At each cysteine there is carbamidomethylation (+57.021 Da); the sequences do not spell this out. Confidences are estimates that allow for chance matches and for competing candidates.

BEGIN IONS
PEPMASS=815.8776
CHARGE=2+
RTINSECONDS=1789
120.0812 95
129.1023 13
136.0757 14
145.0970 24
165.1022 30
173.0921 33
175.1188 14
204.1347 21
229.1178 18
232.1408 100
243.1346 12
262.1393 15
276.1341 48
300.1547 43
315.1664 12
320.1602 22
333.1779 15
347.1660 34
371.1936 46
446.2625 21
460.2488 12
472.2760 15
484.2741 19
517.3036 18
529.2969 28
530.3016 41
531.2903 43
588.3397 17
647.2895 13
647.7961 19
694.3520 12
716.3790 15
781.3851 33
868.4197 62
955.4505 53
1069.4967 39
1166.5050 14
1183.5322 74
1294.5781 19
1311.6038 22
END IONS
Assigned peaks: y2 at 232.1408; imm(F) at 120.0812; y11 at 1183.5322; y8 at 868.4197; y9 at 955.4505; internal-FQ at 276.1341; internal-AID at 300.1547; y5 at 531.2903; y10 at 1069.4967; y3 at 347.1660; y7 at 781.3851; b2 at 173.0921; a2 at 145.0970; y12 at 1311.6038; b3 at 320.1602; y12-NH3++ at 647.7961; y12-NH3 at 1294.5781; internal-ID at 229.1178; imm(Y) at 136.0757; y11-NH3 at 1166.5050; y1 at 175.1188; y12-H2O++ at 647.2895; y6 at 694.3520; y4 at 460.2488
Top candidate: TAFQNNSSSYAIDGR, very high, 99%
Mods: none | Elemental formula: C68H103N21O26 | Precursor error: +1.4 ppm | Share of listed intensity explained: 72% | Stretches of unproven order: T1-A2

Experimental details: The proteins underwent trypsin digestion. Precursor fragmentation: HCD.